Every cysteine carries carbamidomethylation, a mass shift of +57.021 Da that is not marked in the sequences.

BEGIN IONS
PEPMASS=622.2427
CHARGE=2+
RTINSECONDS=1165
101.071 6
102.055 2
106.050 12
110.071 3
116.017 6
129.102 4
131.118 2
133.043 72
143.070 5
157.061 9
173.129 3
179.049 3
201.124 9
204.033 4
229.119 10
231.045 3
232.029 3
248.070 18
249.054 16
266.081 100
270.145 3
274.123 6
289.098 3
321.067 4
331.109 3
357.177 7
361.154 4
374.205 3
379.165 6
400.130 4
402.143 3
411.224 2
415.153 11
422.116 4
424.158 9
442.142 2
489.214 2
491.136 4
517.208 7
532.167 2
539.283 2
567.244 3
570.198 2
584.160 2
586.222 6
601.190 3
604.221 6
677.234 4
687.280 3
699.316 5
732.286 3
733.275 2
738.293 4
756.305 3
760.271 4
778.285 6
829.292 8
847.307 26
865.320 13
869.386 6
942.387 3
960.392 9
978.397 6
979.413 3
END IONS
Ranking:
- VEQCCTSICS | firm, 99%
Monoisotopic mass: 1242.4679 Da
Precursor error: +2.4 ppm
Explained intensity: 67%
Bonds covered: 8 of 9
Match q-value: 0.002
Species: Homo sapiens
Ion assignments: 106.050 y1, 266.081 y2, 379.165 y3, 567.244 y5, 229.119 b2, 357.177 b3, 517.208 b4, 677.234 b5, 778.285 b6, 865.320 b7, 978.397 b8, 248.070 y2-18, 361.154 y3-18, 760.271 b6-18, 847.307 b7-18, 960.392 b8-18, 201.124 a2, 489.214 a4, 274.123 int(IC), 289.098 int(QC), 321.067 int(CC), 422.116 int(CCT), 101.071 Imm-Q, 102.055 Imm-E, 133.043 Imm-C(cam)

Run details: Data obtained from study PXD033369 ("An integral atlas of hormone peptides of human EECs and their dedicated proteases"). Species of origin: Homo sapiens. Recorded for this sample: genotype: wild type. The samples were not digested with a protease. The measurements were made on Orbitrap Exploris 480.